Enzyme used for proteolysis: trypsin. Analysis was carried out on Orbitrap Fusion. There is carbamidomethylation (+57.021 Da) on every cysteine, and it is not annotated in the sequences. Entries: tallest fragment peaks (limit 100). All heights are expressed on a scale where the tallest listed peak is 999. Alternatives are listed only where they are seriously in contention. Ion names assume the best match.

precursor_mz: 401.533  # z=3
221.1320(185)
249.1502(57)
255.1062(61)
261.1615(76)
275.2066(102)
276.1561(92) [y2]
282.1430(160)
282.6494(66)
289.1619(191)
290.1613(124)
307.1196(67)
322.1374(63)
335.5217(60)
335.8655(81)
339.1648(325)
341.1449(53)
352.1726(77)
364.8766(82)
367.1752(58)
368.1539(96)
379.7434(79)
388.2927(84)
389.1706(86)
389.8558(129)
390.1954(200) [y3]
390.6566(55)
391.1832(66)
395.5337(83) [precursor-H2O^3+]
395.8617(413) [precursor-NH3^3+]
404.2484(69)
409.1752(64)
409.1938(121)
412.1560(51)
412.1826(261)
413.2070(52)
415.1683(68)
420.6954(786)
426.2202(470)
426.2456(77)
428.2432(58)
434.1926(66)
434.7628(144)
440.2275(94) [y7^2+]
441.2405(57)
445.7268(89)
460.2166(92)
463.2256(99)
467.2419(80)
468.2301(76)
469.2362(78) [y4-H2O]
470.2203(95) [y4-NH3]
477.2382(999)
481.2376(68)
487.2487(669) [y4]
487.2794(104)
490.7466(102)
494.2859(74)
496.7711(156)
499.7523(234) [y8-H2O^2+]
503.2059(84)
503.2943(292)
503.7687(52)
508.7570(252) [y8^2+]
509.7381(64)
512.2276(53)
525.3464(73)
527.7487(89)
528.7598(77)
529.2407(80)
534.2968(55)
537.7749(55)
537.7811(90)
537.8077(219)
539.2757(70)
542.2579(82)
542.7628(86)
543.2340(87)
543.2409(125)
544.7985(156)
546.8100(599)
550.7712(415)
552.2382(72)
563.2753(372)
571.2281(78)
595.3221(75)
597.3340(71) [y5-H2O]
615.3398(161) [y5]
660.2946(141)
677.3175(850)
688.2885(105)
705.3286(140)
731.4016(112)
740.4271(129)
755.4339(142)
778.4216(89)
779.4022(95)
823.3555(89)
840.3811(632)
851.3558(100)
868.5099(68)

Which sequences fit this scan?
WHTYKPNEK
ID confidence: strong
Probably mixed in: TFIYNHHNR (3+), giving 289.1619 [y2] | 426.2202 [y3] | 563.2753 [y4] | 677.3175 [y5] | 840.3811 [y6]